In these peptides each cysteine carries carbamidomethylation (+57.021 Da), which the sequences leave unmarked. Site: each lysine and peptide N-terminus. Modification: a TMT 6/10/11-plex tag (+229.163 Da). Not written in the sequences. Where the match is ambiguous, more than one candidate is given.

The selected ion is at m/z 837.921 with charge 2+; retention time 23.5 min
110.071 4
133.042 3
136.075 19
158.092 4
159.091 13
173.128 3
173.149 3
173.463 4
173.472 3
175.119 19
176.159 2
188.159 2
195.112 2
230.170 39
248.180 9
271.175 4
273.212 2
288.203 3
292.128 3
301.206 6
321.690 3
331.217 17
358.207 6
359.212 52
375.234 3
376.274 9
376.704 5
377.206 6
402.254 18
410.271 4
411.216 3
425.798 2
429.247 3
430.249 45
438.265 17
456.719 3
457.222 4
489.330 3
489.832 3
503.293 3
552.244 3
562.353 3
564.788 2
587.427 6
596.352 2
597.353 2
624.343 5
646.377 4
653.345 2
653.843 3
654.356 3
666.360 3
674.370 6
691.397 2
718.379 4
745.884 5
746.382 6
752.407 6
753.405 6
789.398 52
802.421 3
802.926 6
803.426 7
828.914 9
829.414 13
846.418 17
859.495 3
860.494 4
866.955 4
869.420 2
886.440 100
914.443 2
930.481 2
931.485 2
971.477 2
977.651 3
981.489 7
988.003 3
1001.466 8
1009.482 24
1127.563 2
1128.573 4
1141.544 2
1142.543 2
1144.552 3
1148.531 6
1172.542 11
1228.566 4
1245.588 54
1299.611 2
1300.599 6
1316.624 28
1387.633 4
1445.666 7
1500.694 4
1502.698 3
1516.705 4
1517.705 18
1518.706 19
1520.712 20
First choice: EAPFDGYYQSIR 0.99
Modified residues: only the fixed ones; Calculated mass: 1673.8252 Da; Explained intensity: 66%; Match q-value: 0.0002; Source protein: Crh-like protein (CTHT_0040700, G0SA20); Residues: 234-245; Order not fixed by the main ion series: none
Labelled peaks: 136.075 Y immonium, 158.092 y1-NH3, 175.119 y1, 230.170 intact tag, 271.175 y2-NH3, 288.203 y2, 292.128 int(YQ), 331.217 a1, 358.207 y3-NH3, 359.212 b1, 375.234 y3, 402.254 a2, 430.249 b2, 503.293 y4, 646.377 a4, 666.360 y5, 674.370 b4, 789.398 b5, 828.914 precursor-H2O++, 829.414 y6, 846.418 b6, 869.420 y7-NH3, 886.440 y7, 981.489 a7, 1001.466 y8, 1009.482 b7, 1144.552 a8, 1148.531 y9, 1172.542 b8, 1228.566 y10-NH3, 1245.588 y10, 1300.599 b9, 1316.624 y11, 1387.633 b10

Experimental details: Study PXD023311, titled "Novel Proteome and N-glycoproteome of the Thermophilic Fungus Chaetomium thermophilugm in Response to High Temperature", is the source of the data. Sample species: Thermochaetoides thermophila. Sample details: strain: CGMCC 3.17990; material: mycelium; medium: CCM medium; time: 3 days growth; temperature: 30, 50 and 55 °C mixed in one TMT set; fraction: 15. Enzyme: trypsin. The fragmentation method was HCD, and the measurements were made on Q Exactive Plus.